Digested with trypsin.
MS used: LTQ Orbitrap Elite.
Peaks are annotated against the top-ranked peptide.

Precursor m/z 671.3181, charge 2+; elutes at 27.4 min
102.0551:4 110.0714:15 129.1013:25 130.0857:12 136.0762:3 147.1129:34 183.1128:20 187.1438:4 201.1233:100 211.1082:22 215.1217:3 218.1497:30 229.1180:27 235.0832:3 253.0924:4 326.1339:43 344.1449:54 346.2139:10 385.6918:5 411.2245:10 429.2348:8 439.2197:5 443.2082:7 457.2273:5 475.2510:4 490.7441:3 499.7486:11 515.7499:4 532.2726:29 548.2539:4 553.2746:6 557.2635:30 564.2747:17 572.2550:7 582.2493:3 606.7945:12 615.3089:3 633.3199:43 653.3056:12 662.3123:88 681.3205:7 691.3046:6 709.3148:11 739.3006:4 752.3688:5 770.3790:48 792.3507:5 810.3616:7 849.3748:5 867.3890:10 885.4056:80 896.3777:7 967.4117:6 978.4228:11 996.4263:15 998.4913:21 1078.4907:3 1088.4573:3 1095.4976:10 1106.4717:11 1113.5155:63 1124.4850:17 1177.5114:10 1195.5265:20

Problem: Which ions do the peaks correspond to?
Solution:
| m/z | ion |
|---|---|
| 102.06 | a1 |
| 110.07 | Imm-H |
| 129.10 | y1-18 |
| 130.09 | y1-17 |
| 147.11 | y1 |
| 201.12 | a2 |
| 211.11 | b2-18 |
| 218.15 | y2 |
| 229.12 | b2 |
| 253.09 | internal DH |
| 326.13 | b3-18 |
| 344.14 | b3 |
| 385.69 | y7(2+) |
| 429.23 | a4 |
| 439.22 | b4-18 |
| 443.21 | y8(2+) |
| 457.23 | b4 |
| 475.25 | y4 |
| 490.74 | y9-18(2+) |
| 499.75 | y9(2+) |
| 532.27 | y5 |
| 548.25 | y10-18(2+) |
| 557.26 | y10(2+) |
| 572.26 | b5 |
| 606.79 | y11(2+) |
| 615.31 | y6-18 |
| 633.32 | y6 |
| 662.31 | precursor-18(2+) |
| 681.32 | a6 |
| 691.30 | b6-18 |
| 709.31 | b6 |
| 752.37 | y7-18 |
| 770.38 | y7 |
| 792.35 | b7-18 |
| 810.36 | b7 |
| 849.37 | b8-18 |
| 867.39 | b8 |
| 885.41 | y8 |
| 978.42 | b9-18 |
| 996.43 | b9 |
| 998.49 | y9 |
| 1095.50 | y10-18 |
| 1106.47 | b10-18 |
| 1113.52 | y10 |
| 1124.49 | b10 |
| 1177.51 | b11-18 |
| 1195.53 | b11 |

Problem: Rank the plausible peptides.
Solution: EVDIDHTGEQAK
Est. probability: 99%